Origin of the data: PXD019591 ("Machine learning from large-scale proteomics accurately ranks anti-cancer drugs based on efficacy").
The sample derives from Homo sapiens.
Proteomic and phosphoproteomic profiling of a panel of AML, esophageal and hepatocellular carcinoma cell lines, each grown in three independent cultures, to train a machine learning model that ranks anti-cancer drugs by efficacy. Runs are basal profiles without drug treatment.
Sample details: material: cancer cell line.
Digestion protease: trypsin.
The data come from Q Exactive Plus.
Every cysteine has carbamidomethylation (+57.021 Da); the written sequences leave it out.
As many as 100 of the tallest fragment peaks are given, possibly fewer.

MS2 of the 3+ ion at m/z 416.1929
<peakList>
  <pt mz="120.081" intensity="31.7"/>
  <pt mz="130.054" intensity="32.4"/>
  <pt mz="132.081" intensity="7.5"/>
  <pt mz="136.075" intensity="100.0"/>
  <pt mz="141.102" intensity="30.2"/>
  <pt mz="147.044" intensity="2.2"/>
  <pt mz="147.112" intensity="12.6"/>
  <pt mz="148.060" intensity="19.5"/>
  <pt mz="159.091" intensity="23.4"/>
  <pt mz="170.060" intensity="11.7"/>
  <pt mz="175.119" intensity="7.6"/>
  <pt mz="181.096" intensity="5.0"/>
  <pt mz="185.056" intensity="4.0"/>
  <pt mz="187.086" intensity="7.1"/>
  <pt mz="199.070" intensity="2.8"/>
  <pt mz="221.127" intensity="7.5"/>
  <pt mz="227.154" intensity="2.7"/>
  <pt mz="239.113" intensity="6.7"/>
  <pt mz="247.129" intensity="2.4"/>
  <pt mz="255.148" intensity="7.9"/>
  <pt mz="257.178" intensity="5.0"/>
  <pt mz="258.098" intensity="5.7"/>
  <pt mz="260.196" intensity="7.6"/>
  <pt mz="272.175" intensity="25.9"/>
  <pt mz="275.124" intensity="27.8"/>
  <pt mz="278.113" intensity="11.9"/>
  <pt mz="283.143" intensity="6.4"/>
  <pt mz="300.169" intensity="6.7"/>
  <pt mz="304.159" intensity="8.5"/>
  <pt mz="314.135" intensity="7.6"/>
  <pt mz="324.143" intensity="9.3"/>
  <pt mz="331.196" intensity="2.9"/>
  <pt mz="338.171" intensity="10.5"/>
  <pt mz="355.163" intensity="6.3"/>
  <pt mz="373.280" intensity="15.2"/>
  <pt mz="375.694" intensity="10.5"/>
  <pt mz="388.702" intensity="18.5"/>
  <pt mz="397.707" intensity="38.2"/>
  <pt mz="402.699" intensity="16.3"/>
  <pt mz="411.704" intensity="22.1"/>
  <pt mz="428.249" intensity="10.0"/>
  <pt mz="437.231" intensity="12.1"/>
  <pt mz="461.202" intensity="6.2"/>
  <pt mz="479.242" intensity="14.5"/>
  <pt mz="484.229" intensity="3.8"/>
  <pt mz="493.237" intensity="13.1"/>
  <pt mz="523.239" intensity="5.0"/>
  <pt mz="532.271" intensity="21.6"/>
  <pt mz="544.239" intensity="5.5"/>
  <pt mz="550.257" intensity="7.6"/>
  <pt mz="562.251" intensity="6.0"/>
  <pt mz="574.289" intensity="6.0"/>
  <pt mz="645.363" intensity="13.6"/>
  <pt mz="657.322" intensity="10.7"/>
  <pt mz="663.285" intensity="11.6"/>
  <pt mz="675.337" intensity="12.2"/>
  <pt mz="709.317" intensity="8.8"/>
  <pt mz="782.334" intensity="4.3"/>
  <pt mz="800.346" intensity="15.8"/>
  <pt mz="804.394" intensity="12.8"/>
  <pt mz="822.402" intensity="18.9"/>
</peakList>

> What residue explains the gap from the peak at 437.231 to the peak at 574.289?
Here the gap is 137.058, a match for histidine (H) with its residue mass of 137.059.

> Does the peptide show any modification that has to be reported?
No, none to report.

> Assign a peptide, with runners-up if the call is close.
IWHHTFYNE [firm, 99%]

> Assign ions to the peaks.
  136.075 imm. Y
  120.081 imm. F
  275.124 internal HH
  272.175 a(2)
  159.091 imm. W
  411.704 b(6)++
  148.060 y(1)
  822.402 b(6)
  402.699 b(6)-H2O++
  493.237 b(7)++
  804.394 b(6)-H2O
  675.337 b(5)
  437.231 b(3)
  278.113 internal YN
  657.322 b(5)-H2O
  338.171 b(5)++
  324.143 internal WH
  550.257 b(8)++
  239.113 internal HT
  300.169 b(2)
  461.202 internal WHH
  574.289 b(4)
  562.251 internal WHHT
  523.239 internal HHTF
  484.229 b(7)-H2O++
  247.129 internal HH-CO

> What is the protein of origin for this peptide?
Actin, cytoplasmic 2 (ACTG1, P63261), residues 85 to 93 (shared; other genes: 8).